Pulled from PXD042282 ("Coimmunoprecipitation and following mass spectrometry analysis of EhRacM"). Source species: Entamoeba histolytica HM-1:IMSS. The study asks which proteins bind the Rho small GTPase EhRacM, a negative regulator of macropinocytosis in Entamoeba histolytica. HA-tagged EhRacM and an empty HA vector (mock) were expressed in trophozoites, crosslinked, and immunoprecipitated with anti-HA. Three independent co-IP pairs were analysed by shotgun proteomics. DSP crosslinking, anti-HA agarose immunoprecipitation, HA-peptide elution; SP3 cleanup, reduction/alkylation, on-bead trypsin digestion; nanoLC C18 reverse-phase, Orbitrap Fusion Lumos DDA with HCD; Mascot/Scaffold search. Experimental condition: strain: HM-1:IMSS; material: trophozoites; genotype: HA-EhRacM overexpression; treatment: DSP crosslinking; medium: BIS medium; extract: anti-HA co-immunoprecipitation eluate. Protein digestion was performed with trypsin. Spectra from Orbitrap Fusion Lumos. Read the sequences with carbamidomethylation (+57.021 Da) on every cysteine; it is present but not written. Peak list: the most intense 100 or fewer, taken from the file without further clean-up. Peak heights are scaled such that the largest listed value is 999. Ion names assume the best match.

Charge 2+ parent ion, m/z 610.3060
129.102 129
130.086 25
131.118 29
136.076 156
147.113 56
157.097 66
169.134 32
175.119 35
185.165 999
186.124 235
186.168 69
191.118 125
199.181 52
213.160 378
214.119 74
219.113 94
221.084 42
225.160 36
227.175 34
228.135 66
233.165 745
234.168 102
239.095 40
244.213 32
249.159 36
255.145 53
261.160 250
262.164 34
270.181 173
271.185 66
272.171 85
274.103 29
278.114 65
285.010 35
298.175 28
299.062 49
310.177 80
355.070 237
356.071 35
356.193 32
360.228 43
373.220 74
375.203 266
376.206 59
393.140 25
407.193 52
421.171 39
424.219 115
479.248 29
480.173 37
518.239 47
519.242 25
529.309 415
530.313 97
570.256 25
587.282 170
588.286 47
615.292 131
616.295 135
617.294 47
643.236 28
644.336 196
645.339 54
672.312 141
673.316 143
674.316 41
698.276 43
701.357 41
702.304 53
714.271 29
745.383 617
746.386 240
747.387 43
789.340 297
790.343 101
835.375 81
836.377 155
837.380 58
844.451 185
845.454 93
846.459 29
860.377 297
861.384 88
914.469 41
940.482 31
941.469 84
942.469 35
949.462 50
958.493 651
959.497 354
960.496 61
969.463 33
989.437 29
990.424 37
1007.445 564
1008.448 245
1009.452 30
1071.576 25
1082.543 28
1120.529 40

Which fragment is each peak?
{"147.113": "y1", "310.177": "y2", "424.219": "y3", "587.282": "y4", "702.304": "y5", "789.340": "y6", "860.377": "y7", "1007.445": "y8", "1120.529": "y9", "213.160": "b2", "360.228": "b3", "129.102": "y1-18", "130.086": "y1-17", "407.193": "y3-17", "570.256": "y4-17", "989.437": "y8-18", "990.424": "y8-17", "185.165": "a2", "274.103": "internal ASD", "393.140": "internal DYN", "421.171": "internal FASD", "480.173": "internal SDYN", "136.076": "imm(Y)", "186.168": "a2 iso1", "588.286": "y4 iso1", "790.343": "y6 iso1", "861.384": "y7 iso1", "1008.448": "y8 iso1", "1009.452": "y8 iso2"}

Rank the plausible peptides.
VIFASDYNYK 0.99
Apparently also in the isolation window: GVLLYGPPGCGK, charge 2, m/z 609.32; its peaks: b2 157.097, b3 270.181, y5 518.239, y6 615.292, y7 672.312, y8 835.375